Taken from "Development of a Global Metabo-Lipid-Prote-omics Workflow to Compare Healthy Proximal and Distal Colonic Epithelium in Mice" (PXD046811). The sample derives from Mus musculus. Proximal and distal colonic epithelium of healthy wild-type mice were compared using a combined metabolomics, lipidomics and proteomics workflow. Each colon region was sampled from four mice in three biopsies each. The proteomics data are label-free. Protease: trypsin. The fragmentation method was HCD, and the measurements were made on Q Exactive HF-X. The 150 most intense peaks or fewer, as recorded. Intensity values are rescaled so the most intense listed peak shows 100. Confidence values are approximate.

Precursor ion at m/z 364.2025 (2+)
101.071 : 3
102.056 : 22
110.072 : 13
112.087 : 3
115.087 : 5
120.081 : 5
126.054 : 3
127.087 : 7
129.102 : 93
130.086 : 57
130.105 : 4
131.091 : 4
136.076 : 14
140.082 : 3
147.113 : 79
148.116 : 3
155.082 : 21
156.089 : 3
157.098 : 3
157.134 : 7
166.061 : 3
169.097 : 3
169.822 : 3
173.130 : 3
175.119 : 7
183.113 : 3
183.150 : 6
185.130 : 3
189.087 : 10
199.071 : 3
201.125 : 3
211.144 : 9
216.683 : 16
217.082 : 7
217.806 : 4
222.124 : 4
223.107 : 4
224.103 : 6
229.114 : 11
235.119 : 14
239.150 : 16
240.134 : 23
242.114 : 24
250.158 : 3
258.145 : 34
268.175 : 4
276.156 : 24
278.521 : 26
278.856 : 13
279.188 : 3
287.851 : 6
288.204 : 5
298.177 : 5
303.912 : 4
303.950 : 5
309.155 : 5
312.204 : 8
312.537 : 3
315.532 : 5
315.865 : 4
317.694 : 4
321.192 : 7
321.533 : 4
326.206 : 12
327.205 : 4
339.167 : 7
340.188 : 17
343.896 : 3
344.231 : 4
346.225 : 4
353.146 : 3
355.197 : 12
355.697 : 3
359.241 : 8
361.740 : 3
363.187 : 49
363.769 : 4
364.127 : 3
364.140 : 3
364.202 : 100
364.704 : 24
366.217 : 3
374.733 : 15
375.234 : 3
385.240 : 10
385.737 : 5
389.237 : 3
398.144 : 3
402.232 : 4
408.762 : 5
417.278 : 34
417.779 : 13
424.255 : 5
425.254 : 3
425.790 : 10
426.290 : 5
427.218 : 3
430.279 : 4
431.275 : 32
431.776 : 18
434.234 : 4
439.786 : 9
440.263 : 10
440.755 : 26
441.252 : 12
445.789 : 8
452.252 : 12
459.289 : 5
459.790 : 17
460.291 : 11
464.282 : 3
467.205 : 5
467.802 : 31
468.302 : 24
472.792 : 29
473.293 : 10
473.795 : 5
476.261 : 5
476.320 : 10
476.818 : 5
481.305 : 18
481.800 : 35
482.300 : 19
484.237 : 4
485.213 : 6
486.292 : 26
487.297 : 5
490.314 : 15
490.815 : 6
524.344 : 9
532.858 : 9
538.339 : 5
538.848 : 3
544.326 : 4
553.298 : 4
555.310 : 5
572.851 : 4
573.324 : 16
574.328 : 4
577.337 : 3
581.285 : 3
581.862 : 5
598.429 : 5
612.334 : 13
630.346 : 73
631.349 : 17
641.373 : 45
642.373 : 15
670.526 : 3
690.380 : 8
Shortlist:
1. PGSPLEK, probability 0.98
Chemical formula: C32H54N8O11; Explained intensity: 41%; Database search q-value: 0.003; Measured neutral mass: 726.390 Da; Order taken from the database: none
Assignments:
immonium E 102.056
a2 127.087
y1-H2O 129.102
y1-NH3 130.086
y1-H2O M+1 130.105
y1-NH3 M+1 131.091
y1 147.113
y1 M+1 148.116
b2 155.082
b3-H2O 224.103
b3 242.114
y2-H2O 258.145
y2 276.156
int(SPL) 298.177
b4 339.167
int(PLE) 340.188
precursor-H2O(2+) 355.197
precursor-H2O(2+) M+1 355.697
precursor(2+) 364.202
precursor(2+) M+1 364.704
y3 389.237
a5 424.255
int(SPLE) 427.218
b5 452.252
y4 486.292
y4 M+1 487.297
y5-H2O 555.310
y5 573.324
y5 M+1 574.328
y6-H2O 612.334
y6 630.346
y6 M+1 631.349